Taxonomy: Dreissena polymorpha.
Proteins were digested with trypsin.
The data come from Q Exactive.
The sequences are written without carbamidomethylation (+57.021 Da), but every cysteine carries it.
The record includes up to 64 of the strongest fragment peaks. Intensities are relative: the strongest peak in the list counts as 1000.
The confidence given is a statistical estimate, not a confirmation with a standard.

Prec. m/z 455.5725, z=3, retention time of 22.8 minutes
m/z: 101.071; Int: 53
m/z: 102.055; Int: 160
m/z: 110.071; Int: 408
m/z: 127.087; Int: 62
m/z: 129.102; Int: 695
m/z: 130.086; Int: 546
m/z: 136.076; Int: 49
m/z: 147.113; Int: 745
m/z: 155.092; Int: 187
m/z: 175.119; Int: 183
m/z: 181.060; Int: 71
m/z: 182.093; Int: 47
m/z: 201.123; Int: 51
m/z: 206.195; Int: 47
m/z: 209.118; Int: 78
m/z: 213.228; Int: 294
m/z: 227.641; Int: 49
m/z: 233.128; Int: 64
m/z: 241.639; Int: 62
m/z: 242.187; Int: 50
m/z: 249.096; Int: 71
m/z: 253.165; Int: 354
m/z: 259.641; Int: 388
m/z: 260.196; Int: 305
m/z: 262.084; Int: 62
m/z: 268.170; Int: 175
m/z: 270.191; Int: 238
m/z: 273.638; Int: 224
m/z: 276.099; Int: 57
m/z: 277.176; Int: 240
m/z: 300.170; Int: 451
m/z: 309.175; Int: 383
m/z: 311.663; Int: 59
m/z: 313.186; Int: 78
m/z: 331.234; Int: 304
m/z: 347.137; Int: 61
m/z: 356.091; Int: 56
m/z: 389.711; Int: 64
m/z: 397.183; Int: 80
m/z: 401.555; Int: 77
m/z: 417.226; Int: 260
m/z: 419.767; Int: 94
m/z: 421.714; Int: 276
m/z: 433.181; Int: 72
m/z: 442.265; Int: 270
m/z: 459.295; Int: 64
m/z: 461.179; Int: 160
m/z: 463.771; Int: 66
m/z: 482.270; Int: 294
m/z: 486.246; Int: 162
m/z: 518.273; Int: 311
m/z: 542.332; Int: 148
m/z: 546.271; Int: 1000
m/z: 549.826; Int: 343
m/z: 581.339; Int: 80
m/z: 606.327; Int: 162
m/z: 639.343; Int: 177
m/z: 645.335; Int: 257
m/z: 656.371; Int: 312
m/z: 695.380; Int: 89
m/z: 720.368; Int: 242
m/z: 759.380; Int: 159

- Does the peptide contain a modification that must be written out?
  Yes, as follows: oxidation on M3 and oxidation on M7.

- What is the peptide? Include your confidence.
  LRM[+15.9949]EVNM[+15.9949]QALK
Confidence in the match: high

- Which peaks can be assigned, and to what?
  147.113 -> y1; 260.196 -> y2; 331.234 -> y3; 459.295 -> y4; 606.327 -> y5; 720.368 -> y6; 270.191 -> b2; 417.226 -> b3; 209.118 -> b3++; 546.271 -> b4; 273.638 -> b4++; 645.335 -> b5; 759.380 -> b6; 129.102 -> y1-H2O; 130.086 -> y1-NH3; 242.187 -> y2-H2O; 442.265 -> y4-NH3; 542.332 -> y5-CH4SO; 656.371 -> y6-CH4SO; 253.165 -> b2-NH3; 127.087 -> b2-NH3++; 482.270 -> b4-CH4SO; 581.339 -> b5-CH4SO; 695.380 -> b6-CH4SO; 518.273 -> a4; 262.084 -> int(NM[+15.9949]); 276.099 -> int(M[+15.9949]Q); 313.186 -> int(QAL); 347.137 -> int(M[+15.9949]QA); 461.179 -> int(NM[+15.9949]QA); 101.071 -> immonium Q; 102.055 -> immonium E

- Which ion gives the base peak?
  m/z 546.271 is due to b4, that is, the first 4 residues (LRME), charge 1+.

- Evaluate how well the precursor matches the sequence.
  The mass error is +0.4 ppm, as the calculated m/z is 455.5723.

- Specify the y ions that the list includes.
  y1, y2, y3, y4, y5 and y6.